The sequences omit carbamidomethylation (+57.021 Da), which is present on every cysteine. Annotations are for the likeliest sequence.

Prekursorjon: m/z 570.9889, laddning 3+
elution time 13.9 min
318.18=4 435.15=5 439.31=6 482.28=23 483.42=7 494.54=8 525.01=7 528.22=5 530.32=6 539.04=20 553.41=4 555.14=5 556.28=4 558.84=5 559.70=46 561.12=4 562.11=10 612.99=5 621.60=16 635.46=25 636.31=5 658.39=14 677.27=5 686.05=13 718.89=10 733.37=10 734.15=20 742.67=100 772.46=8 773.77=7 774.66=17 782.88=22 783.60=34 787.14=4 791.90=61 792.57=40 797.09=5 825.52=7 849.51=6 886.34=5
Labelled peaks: y3 +YEK 439.31 | y5 +PV 635.46 | y5(2+) 318.18 | y6 +H 772.46 | y7 +N 886.34 | y10(2+) +INK 621.60 | y11(2+) +E 686.05 | y12(2+) +L 742.67 | y13(2+) +V 791.90 | b7 825.52 | b9(2+) +NH 539.04 | b12(2+) +PVY 718.89 | b13(2+) or y13-H2O(2+) 782.88 | y5 isotope 636.31
Shortlist:
  KVLEINKNHPVYEK | 0.99
Modified residues: none
Intensity explained: 50%
Cleavages seen: 9 of 13
Protein's organism: Acetobacterium wieringae

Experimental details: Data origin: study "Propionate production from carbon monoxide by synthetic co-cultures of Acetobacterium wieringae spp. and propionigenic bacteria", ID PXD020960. Organisms in this study: Acetobacterium wieringae and Anaerotignum neopropionicum DSM 3847. Sample details: strain: Acetobacterium wieringae strain JM + Anaerotignum neopropionicum DSM 3847; material: cell pellet; treatment: carbon monoxide with 20 mM acetate; medium: basal medium with 1 mM formate, 0.1 g/L yeast extract, 20 mM acetate, CO/N2/CO2 (50:30:20) headspace; time: day 4; extract: SDS lysate, in-gel trypsin digest; fraction: gel slice 2. Digestion: trypsin. Acquisition: CID on LTQ Orbitrap. MS2 resolution: low (0.5 m/z tolerance).